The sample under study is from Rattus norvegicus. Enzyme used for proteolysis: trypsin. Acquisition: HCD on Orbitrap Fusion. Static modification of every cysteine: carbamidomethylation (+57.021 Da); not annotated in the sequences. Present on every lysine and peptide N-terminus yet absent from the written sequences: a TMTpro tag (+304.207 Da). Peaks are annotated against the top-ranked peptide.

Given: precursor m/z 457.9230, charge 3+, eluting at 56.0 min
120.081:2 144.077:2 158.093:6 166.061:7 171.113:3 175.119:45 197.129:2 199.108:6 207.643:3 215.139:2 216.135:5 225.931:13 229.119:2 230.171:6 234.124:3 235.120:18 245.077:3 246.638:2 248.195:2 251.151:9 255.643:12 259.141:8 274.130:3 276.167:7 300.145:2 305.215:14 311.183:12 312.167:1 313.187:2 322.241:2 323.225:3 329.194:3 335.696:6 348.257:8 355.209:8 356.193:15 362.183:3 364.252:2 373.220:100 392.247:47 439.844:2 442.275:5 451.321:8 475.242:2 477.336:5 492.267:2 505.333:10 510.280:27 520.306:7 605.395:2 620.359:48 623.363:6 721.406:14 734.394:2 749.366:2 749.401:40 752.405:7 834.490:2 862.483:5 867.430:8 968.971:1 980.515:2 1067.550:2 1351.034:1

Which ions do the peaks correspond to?
ion	m/z
y1 +R	175.119
y2 +T	276.167
y3 +P	373.220
y4 +H	510.280
y4 2+	255.643
y5 +I	623.363
y6 +E	752.405
y7 +D	867.430
y8 +L	980.515
b1 +S	392.247
b2 +L	505.333
b3 +D	620.359
b4 +E	749.401
b5 +I	862.483
y1-NH3	158.093
y2-NH3	259.141
y3-H2O	355.209
y3-NH3	356.193
y4-H2O	492.267
y4-H2O 2+	246.638
y6-H2O	734.394
a1	364.252
a2	477.336
a4	721.406
a5	834.490
PT-CO internal	171.113
PT internal	199.108
LD internal	229.119
HP internal	235.120
DE internal	245.077
IH internal	251.151
tag ion	305.215

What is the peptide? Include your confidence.
SLDEIHPTR
Certainty: very high, 99%

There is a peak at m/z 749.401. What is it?
m/z 749.401 is assigned as b4, that is, the first 4 residues (SLDE), charge 1+.

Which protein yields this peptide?
Regulating synaptic membrane exocytosis protein 1 (Rims1, Q9JIR4), residues 991 to 999.

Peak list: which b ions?
b1, b2, b3, b4 and b5.

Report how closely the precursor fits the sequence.
With a calculated m/z of 457.9232, the error comes to -0.5 ppm.